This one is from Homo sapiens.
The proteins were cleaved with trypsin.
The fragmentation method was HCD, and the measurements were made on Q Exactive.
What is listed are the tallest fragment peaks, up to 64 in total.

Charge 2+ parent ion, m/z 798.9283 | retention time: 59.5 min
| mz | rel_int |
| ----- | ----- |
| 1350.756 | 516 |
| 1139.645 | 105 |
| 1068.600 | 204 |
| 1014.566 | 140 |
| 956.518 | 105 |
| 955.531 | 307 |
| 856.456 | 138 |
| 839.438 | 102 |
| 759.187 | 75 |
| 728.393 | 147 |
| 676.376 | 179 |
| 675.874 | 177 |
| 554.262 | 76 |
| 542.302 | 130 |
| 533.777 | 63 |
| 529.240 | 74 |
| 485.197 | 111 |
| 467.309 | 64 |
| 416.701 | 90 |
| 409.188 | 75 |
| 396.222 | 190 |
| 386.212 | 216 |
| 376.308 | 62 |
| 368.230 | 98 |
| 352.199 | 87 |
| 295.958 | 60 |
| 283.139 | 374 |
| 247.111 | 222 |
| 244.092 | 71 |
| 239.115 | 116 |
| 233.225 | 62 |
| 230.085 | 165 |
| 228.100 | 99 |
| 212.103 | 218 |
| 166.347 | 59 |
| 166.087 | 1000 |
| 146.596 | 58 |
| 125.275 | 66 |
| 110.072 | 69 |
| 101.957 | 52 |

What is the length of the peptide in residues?
Peptide length = 16 residues.

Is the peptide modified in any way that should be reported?
Yes, the peptide bears oxidation on M2 and a heavy SILAC label on K16.

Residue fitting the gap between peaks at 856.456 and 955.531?
Observed 99.075, residue mass 99.068, matched to valine (V).

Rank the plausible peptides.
{"VM(ox)PNAIVQSVGVSSGK(+8)": "near certain, 99%"}

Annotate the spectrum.
b2	247.111
int(PNA)	283.139
y4	386.212
int(PNAI)	396.222
b5	529.240
y6	542.302
y14(2+)	675.874
y14(2+) isotope	676.376
y8	728.393
y9-NH3	839.438
y9	856.456
y10	955.531
y11	1068.600
y12	1139.645
y14	1350.756

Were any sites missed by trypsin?
Missed sites: 0.

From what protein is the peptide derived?
Apoptosis-inducing factor 1, mitochondrial (AIFM1, O95831), residues 363 to 378.

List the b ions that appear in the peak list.
b2 and b5.

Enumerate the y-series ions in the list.
y4, y6, y8, y9, y10, y11, y12 and y14.